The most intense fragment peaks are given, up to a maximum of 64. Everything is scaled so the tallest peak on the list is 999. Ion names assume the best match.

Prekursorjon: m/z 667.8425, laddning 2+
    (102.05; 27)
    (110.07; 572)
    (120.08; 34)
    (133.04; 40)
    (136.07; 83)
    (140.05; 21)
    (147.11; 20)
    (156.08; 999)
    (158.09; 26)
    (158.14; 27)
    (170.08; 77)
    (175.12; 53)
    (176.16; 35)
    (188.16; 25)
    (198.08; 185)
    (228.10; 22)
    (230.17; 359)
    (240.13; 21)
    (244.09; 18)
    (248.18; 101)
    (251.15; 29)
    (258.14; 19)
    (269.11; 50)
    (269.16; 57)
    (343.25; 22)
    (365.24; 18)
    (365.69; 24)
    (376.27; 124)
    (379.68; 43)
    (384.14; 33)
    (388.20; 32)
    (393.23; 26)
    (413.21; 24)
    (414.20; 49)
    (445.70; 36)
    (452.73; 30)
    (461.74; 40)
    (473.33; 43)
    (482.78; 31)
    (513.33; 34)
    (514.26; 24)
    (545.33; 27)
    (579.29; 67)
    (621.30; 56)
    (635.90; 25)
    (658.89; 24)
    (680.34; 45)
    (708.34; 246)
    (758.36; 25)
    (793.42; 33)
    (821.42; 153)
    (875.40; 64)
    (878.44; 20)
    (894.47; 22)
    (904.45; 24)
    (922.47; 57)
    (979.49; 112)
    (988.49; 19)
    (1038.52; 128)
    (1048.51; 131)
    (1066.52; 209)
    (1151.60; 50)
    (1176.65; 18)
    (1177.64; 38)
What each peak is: [(156.08, "y1"), (269.16, "y2"), (413.21, "y4"), (514.26, "y5"), (393.23, "b1"), (579.29, "b3"), (708.34, "b4"), (821.42, "b5"), (922.47, "b6"), (979.49, "b7"), (1066.52, "b8"), (251.15, "y2-H2O"), (904.45, "b6-H2O"), (1048.51, "b8-H2O"), (365.24, "a1"), (680.34, "a4"), (793.42, "a5"), (894.47, "a6"), (1038.52, "a8"), (240.13, "int(GSI-H2O)"), (258.14, "int(GSI)"), (102.05, "immonium E"), (110.07, "immonium H"), (136.07, "immonium Y"), (230.17, "whole tag")]
Peptide candidates:
- [+229.1629]-YGEEITGSIH (prob. 99%)
PTMs: a TMT 6/10/11-plex tag on the N-terminus
Theoretical neutral mass: 1333.6717 Da
Mass error: -0.9 ppm
Bond coverage: 8 of 9
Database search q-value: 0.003
Neutral mass: 1333.670 Da

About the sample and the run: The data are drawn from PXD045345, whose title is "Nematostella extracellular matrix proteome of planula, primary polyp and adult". Taxonomy: Nematostella vectensis. The protease used was trypsin. Tandem mass spectra were obtained on Q Exactive.